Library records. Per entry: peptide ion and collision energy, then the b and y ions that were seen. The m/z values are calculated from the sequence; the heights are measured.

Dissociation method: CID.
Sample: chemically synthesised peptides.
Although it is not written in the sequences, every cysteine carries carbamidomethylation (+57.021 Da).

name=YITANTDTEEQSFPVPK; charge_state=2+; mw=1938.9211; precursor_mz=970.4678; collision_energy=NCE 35
       M/Z     Height        ion
--------------------------------
   277.155         20         b2
   343.234         60         y3
   378.202        120         b3
   440.287        999         y4
   449.239         80         b4
   563.282        130         b5
   587.355        519         y5
   638.806         10      y11^2
   664.330         90         b6
   674.387        519         y6
   689.330         20      y12^2
   746.352        120      y13^2
   779.357        150         b7
   781.870         50      y14^2
   802.446        380         y7
   832.394        679      y15^2
   880.405        140         b8
   888.936         80      y16^2
   931.488        519         y8
  1009.447        100         b9
  1060.531        440         y9
  1138.490         90        b10
  1161.579        579        y10
  1266.548        180        b11
  1276.606        799        y11
  1353.580        220        b12
  1377.653        639        y12
  1491.696        689        y13
  1500.649        370        b13
  1562.733        260        y14
  1597.702         30        b14
  1663.781        290        y15
  1696.770        569        b15

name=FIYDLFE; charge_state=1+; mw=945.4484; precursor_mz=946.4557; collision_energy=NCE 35
       M/Z     Height        ion
--------------------------------
   295.129         20         y2
   408.213         70         y3
   424.223         10         b3
   523.240         60         y4
   539.250        380         b4
   652.334        689         b5
   686.303        230         y5
   799.403        999         b6

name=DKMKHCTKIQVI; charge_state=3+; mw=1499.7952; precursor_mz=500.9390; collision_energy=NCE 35
       M/Z     Height        ion
--------------------------------
   231.170         80         y2
   244.129         40         b2
   320.665         10       b5^2
   359.229         20         y3
   375.170         60         b3
   400.681         20       b6^2
   431.247         70       y7^2
   472.313         80         y4
   503.265         30         b4
   515.252         50       b8^2
   563.824        280       y9^2
   571.794        100       b9^2
   600.408         30         y5
   629.344        360      y10^2
   635.823        380      b10^2
   640.324         30         b5
   685.358        999      b11^2
   693.391         10      y11^2
   701.456         50         y6
   861.486         40         y7
   998.545         20         y8

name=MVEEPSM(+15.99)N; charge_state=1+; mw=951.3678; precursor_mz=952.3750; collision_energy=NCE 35
       M/Z     Height        ion
--------------------------------
   280.096         10         y2
   367.128         50         y3
   464.181        999         y4
   489.201         20         b4
   593.224        120         y5
   673.286         70         b6
   722.266         90         y6
   820.322        250         b7
   821.335         20         y7

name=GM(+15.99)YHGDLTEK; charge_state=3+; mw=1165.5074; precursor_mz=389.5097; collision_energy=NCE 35
       M/Z     Height        ion
--------------------------------
   147.113         20         y1
   205.064         50         b2
   253.097         20       b4^2
   339.121         20       b6^2
   368.127        999         b3
   377.203        130         y3
   400.201         30       y7^2
   481.733        699       y8^2
   490.287         30         y4
   510.708         20       b9^2
   555.250         30       y9^2
   662.336         30         y6

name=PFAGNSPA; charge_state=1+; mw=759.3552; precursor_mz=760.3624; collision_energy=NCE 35
       M/Z     Height        ion
--------------------------------
   245.128         50         b2
   274.140         50         y3
   316.166         75         b3
   373.187        100         b4
   445.204         50         y5
   487.230        225         b5
   516.241        475         y6
   574.262        999         b6
   663.310         50         y7
   671.315        225         b7

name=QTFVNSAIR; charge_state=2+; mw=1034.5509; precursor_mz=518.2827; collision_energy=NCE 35
       M/Z     Height        ion
--------------------------------
   175.119        190         y1
   230.114         80         b2
   288.203        140         y2
   330.195         30       y6^2
   359.240        160         y3
   377.182         30         b3
   403.730        150       y7^2
   446.272        370         y4
   454.253         10       y8^2
   476.250         50         b4
   560.315        999         y5
   659.383        270         y6
   806.452        240         y7
   861.446         70         b8
   907.500        170         y8

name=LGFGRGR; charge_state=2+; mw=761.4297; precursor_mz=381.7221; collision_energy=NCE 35
       M/Z     Height        ion
--------------------------------
   171.113        290         b2
   175.119        269         y1
   223.135         97       y4^2
   232.140        247         y2
   266.156         86       b5^2
   296.669        634       y5^2
   318.181         64         b3
   325.180        999       y6^2
   375.203        376         b4
   388.242         64         y3
   445.263        183         y4
   531.304        172         b5
   588.325        247         b6
   592.331        129         y5
   649.353        183         y6

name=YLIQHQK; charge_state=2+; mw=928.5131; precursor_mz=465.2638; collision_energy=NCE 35
       M/Z     Height        ion
--------------------------------
   147.113         30         y1
   275.171        120         y2
   277.155        450         b2
   327.190        220       y5^2
   328.182         10       b5^2
   383.732        340       y6^2
   390.239         80         b3
   392.211         20       b6^2
   412.230        190         y3
   518.297         30         b4
   540.289        260         y4
   653.373        999         y5
   655.356        180         b5
   766.457         70         y6
   783.415         90         b6

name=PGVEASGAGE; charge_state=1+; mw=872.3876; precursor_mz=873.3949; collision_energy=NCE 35
       M/Z     Height        ion
--------------------------------
   254.150         40         b3
   383.193        450         b4
   420.173         90         y5
   454.230        360         b5
   491.210        210         y6
   541.262        220         b6
   598.283        150         b7
   620.252        100         y7
   669.320        999         b8
   719.321         60         y8
   726.342        290         b9
   776.342         50         y9

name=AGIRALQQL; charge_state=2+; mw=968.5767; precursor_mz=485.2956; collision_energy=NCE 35
       M/Z     Height        ion
--------------------------------
   242.150        180         b3
   260.160        170         y2
   355.719        130       b7^2
   364.724        110       y6^2
   388.219        110         y3
   398.251         80         b4
   419.748        999       b8^2
   421.266         20       y7^2
   469.288         60         b5
   501.303         10         y4
   572.340         40         y5
   582.372        310         b6
   710.431        539         b7
   728.441         30         y6
   838.489         90         b8

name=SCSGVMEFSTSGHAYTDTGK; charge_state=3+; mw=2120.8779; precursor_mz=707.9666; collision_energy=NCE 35
       M/Z     Height        ion
--------------------------------
   248.070         40         b2
   305.182         30         y3
   335.102         20         b3
   475.222         20       y9^2
   491.192         30         b5
   518.738         10      y10^2
   521.257         10         y5
   569.262         20      y11^2
   612.778         20      y12^2
   622.232         20         b6
   684.320         30         y6
   686.312         70      y13^2
   751.275        110         b7
   755.357         10         y7
   816.354        519      y15^2
   865.888         90      y16^2
   894.399        330      y17^2
   909.359         50      b17^2
   937.915        999      y18^2
   949.437         20         y9

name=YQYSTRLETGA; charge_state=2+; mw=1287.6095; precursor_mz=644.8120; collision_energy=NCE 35
       M/Z     Height        ion
--------------------------------
   248.124        140         y3
   292.129        519         b2
   377.167         40         y4
   400.190         20       b6^2
   455.193        130         b3
   456.732         30       b7^2
   490.251         70         y5
   499.251         40       y9^2
   521.254         40       b8^2
   542.225         60         b4
   563.280        320      y10^2
   571.777        440       b9^2
   600.288        240      b10^2
   747.400        140         y7
   799.373         90         b6
   834.432        300         y8
   912.457        120         b7
   997.495        999         y9
  1041.500        390         b8
  1125.553         10        y10
  1142.548         20         b9

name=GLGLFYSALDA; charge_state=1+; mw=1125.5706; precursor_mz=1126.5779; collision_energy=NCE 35
       M/Z     Height        ion
--------------------------------
   476.235         10         y5
   488.287         30         b5
   639.298        150         y6
   651.350        160         b6
   738.382         90         b7
   786.367         80         y7
   809.419        400         b8
   899.451         30         y8
   922.503        639         b9
   956.472         40         y9
  1037.530        999        b10